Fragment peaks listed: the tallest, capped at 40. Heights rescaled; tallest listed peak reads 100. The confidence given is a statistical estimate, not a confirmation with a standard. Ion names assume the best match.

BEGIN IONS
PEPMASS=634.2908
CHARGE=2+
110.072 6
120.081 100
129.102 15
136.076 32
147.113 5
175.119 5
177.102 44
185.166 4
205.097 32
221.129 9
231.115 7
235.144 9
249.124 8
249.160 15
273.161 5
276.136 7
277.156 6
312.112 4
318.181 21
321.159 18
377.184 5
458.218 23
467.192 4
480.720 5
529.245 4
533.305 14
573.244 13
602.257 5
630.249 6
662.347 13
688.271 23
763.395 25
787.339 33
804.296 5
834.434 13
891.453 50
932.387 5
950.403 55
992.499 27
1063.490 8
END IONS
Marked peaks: 147.113 [y1 +K], 321.159 [y2 +C[+71.0371]], 458.218 [y3 +H], 573.244 [y4 +D], 688.271 [y5 +D], 787.339 [y6 +V], 950.403 [y7 +Y], 1063.490 [y8 +I], 205.097 [b2 +GF], 318.181 [b3 +I], 129.102 [y1-H2O], 932.387 [y7-H2O], 467.192 [y7-NH3²⁺], 177.102 [a2], 249.160 [int IY-CO], 277.156 [int IY], 312.112 [int HC[+71.0371]], 110.072 [imm. H], 120.081 [imm. F], 136.076 [imm. Y]
Best match: GFIYVDDHC[+71.0371]K
ID confidence: 90%
Other contenders: -
Molecular formula: C57H82N14O17S
Calculated mass: 1266.5703 Da
Share of listed intensity explained: 67%
Bonds covered: 8 of 9
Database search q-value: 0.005
Neutral mass: 1266.567 Da

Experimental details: Protease for the digest: trypsin. The mass spectrometer was Orbitrap Fusion. Fragment peaks have been charge-reduced to 1+ wherever their charge could be determined.